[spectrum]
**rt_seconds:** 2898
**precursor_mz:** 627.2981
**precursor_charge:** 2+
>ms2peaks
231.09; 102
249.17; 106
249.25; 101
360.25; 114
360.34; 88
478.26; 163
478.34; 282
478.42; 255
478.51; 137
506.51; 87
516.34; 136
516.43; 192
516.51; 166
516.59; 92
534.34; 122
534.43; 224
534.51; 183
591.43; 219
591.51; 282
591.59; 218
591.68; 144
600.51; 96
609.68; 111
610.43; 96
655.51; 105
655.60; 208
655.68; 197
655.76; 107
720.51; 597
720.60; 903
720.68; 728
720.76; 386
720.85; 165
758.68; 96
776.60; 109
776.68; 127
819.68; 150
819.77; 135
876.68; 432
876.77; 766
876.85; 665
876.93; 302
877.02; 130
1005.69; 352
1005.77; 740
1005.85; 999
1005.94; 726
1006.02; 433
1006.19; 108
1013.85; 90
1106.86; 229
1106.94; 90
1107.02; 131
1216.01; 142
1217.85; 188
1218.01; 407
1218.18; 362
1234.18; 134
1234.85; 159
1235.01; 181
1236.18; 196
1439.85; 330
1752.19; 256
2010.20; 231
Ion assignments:
- 478.34: y4
- 591.51: y5
- 720.60: y6
- 819.68: y7
- 876.77: y8
- 1005.85: y9
- 1106.86: y10
- 249.17: b2
- 534.43: b5
- 776.68: b7
- 360.25: b3-H2O
- 516.43: b5-H2O
- 758.68: b7-H2O
- 506.51: a5
Likeliest peptide: FTEGVEIDTSR [0.90]
Chemical formula: C53H84N14O21; Calculated monoisotopic mass: 1252.5935 Da; Precursor mass error: -9.5 ppm; Precursor neutral mass: 1252.582 Da; Order taken from the database: D8-R11

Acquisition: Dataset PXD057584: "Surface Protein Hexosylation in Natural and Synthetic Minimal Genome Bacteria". Species in the dataset: Mycoplasmoides genitalium G37 and Mycoplasma mycoides subsp. capri str. GM12. The sample: strain: JCVI-Syn3A; material: membrane-enriched cell fraction; genotype: synthetic minimal genome; medium: SP4 medium with 3 mg/mL maltose; time: stationary phase; extract: trypsin/Lys-C digest, C18 cleanup. The enzyme used for digestion was trypsin. Measurements were performed with LTQ Orbitrap Velos Pro as the instrument. Expect fragment mass errors of up to 0.5 m/z.